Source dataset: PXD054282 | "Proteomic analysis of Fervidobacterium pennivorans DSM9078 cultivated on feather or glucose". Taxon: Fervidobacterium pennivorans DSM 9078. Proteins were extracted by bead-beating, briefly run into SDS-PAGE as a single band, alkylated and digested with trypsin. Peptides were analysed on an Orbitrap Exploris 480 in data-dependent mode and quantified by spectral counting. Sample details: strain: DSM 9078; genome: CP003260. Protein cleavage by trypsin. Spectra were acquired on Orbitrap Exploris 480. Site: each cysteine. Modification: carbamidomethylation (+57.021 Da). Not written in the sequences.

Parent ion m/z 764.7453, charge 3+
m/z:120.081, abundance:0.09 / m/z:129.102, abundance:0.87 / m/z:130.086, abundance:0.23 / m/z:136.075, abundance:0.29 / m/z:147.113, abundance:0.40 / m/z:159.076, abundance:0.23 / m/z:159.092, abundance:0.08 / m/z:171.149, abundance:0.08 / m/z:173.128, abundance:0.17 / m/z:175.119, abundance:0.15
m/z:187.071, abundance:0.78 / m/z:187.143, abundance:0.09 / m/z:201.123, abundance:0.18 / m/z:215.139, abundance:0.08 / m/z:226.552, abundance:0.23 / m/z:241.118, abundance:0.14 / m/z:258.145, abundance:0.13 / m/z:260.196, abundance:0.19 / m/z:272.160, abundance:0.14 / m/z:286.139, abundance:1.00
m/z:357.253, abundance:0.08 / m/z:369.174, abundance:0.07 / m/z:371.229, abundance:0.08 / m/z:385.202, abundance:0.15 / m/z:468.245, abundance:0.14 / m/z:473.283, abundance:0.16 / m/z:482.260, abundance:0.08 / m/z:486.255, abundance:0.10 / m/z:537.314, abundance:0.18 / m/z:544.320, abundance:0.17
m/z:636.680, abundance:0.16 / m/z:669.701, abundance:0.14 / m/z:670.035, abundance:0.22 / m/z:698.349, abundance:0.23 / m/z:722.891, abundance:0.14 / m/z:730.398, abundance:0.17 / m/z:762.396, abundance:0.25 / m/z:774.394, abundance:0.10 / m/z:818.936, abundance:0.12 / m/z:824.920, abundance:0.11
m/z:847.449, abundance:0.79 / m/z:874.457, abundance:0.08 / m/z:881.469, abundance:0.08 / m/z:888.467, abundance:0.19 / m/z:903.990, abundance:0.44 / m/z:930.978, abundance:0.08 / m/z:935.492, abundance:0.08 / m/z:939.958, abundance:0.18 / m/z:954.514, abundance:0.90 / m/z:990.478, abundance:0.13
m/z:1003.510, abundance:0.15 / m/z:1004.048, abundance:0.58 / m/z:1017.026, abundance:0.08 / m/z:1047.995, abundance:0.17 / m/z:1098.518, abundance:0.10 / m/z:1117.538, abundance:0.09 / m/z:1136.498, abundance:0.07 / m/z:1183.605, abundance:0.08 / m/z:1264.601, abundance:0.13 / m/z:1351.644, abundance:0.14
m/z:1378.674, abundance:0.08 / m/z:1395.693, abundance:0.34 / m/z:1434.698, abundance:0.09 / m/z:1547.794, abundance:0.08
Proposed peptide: DAVVTLGIKPDRPETGYGYIK, probability 99%
Modifications: none
Chemical formula: C104H166N26O32
Monoisotopic mass: 2291.2161 Da
Share of listed intensity explained: 70%
Species: Fervidobacterium pennivorans
Order not fixed by the main ion series: D1-A2, P10-D11, R12-G18
Peak annotations: 147.113 -> y1 +K | 260.196 -> y2 +I | 1183.605 -> y10 | 1395.693 -> y12 +PD | 698.349 -> y12(2+) | 762.396 -> y13(2+) +K | 818.936 -> y14(2+) +I | 847.449 -> y15(2+) +G | 903.990 -> y16(2+) +L | 954.514 -> y17(2+) +T | 1004.048 -> y18(2+) +V | 669.701 -> y18(3+) | 187.071 -> b2 +DA | 286.139 -> b3 +V | 486.255 -> b5 +VT | 935.492 -> b18(2+) | 1017.026 -> b19(2+) +Y | 129.102 -> y1-H2O | 130.086 -> y1-NH3 | 1378.674 -> y12-NH3 | 468.245 -> b5-H2O | 159.076 -> a2 | 258.145 -> a3 | 173.128 -> int(VT-CO) | 187.143 -> int(TL-CO) | 201.123 -> int(VT) | 215.139 -> int(TL) | 272.160 -> int(TLG) | 371.229 -> int(AVVT) | 136.075 -> immonium Y | 670.035 -> y18(3+) iso1